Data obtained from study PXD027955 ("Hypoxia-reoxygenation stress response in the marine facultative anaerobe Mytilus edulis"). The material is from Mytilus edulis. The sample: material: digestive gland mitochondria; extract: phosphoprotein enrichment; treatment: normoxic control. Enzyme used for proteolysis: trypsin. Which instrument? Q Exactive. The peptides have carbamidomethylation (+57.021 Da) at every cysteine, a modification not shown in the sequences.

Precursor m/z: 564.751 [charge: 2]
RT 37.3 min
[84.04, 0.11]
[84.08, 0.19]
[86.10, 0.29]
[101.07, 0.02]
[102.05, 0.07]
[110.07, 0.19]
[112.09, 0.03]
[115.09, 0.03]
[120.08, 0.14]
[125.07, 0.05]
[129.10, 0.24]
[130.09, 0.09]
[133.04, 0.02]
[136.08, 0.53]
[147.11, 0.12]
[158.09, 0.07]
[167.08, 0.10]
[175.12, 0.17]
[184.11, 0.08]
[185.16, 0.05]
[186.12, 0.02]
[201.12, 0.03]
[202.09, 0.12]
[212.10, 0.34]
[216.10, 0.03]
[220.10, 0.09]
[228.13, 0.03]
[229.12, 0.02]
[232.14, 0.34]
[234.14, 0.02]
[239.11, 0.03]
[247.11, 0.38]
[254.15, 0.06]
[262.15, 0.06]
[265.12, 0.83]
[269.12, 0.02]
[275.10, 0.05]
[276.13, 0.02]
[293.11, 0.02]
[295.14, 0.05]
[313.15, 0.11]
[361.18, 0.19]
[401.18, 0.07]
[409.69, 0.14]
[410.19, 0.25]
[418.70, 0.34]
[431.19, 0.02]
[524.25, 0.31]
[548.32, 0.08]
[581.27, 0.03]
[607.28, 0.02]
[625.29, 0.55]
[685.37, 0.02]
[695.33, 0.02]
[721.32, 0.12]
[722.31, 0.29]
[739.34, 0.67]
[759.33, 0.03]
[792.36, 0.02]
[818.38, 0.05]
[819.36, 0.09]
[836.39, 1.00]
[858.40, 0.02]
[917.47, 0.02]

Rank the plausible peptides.
EYPNTYEGR
Conf.: almost certain, 99%

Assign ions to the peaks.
[(84.04, "E-H2O immonium"), (102.05, "a(1)"), (112.09, "R-NH3 immonium"), (136.08, "Y immonium"), (158.09, "y(1)-NH3"), (175.12, "y(1)"), (184.11, "internal PN-CO"), (212.10, "internal PN"), (216.10, "internal NT"), (232.14, "y(2)"), (265.12, "a(2)"), (275.10, "b(2)-H2O"), (293.11, "b(2)"), (313.15, "y(5)++"), (361.18, "y(3)"), (409.69, "y(7)-H2O++"), (410.19, "y(7)-NH3++"), (418.70, "y(7)++"), (524.25, "y(4)"), (607.28, "y(5)-H2O"), (625.29, "y(5)"), (721.32, "y(6)-H2O"), (722.31, "y(6)-NH3"), (739.34, "y(6)"), (818.38, "y(7)-H2O"), (819.36, "y(7)-NH3"), (836.39, "y(7)")]

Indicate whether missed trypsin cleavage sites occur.
It has none.

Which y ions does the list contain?
y1, y2, y3, y4, y5, y6 and y7.

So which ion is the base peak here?
The signal at m/z 836.39 is annotated y(7): the last 7 residues (PNTYEGR), charge 1+.

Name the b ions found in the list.
b2.